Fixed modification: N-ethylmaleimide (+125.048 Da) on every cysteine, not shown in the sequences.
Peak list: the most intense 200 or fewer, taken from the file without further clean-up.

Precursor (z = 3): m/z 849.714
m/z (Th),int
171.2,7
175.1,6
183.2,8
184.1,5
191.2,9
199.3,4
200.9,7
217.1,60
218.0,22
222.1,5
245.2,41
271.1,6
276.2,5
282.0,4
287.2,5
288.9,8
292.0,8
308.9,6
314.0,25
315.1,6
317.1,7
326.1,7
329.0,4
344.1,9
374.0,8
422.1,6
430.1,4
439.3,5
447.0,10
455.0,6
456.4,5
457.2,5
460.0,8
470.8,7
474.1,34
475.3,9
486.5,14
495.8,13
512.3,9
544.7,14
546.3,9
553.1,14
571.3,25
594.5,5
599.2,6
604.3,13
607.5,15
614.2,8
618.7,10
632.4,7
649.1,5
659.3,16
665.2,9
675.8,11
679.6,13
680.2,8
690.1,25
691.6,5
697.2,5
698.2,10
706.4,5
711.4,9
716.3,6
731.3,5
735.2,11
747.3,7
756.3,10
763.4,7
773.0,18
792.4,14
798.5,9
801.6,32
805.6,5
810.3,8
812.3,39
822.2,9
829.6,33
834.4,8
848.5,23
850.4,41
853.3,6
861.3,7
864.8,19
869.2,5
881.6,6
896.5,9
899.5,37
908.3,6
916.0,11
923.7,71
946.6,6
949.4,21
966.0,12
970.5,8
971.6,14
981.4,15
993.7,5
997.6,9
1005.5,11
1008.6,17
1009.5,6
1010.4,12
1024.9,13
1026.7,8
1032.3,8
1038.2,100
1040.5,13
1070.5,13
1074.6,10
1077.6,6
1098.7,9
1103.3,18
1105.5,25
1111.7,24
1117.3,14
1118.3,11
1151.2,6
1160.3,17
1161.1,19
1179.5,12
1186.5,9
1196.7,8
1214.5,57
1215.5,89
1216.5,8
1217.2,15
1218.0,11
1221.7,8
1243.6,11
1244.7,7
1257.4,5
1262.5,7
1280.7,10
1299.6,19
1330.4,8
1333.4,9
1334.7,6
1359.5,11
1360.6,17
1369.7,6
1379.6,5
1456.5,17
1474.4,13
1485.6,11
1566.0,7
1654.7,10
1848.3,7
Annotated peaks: 175.1 [y1], 326.1 [b3], 512.3 [b5-H2O], 665.2 [y10++], 680.2 [y4-NH3], 697.2 [y4], 801.6 [y13++], 812.3 [y5], 899.5 [y6], 923.7 [y15++], 946.6 [b9], 970.5 [y7], 981.4 [y16++], 1038.2 [y18++], 1074.6 [b10], 1111.7 [y19++], 1117.3 [y8], 1118.3 [y8 13C], 1160.3 [y20++], 1214.5 [y9], 1333.4 [b13]
Potential peptides:
* IDPFGGDPFKGSDPFASDCFFR, probability 99%
Mods: only the fixed ones | Formula: C118H159N27O35S | Cleavages seen: 15 of 21 | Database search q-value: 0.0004 | Source protein: Epidermal growth factor receptor substrate 15 (EPS15, P42566) | Protein positions: 639-660 | Protein's organism: Homo sapiens | Precursor neutral mass: 2546.120 Da

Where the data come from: The study covers Homo sapiens and Mus musculus. Conditions of this sample: extract: in-gel tryptic digest. The protease here was trypsin. Note that the data were acquired on Orbitrap Fusion Lumos with HCD fragmentation. MS2 resolution: low (0.5 m/z tolerance).